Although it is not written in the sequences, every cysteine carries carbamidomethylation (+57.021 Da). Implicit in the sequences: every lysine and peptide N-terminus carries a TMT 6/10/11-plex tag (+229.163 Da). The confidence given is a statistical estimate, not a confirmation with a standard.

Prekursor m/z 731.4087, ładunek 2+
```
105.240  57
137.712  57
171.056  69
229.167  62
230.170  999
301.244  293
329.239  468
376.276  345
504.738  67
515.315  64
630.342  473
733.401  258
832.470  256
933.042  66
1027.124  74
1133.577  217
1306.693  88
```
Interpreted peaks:
- whole tag, 230.170
- a1, 301.244
- b1, 329.239
- y1, 376.276
- b2, 515.315
- b3, 630.342
- y5, 733.401
- y6, 832.470
- y8, 1133.577
Top hit: VWDVGGQDK, 99%
Calculated mass: 1460.8029 Da
Share of listed intensity explained: 86%
Bonds covered: 5 of 8
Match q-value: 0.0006
Precursor neutral mass: 1460.803 Da
Specificity: one end was not made by the enzyme
Stretches of unproven order: G5-D8

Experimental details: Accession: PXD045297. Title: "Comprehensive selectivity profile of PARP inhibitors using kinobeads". The sample was prepared from Homo sapiens. The proteins were cleaved with trypsin.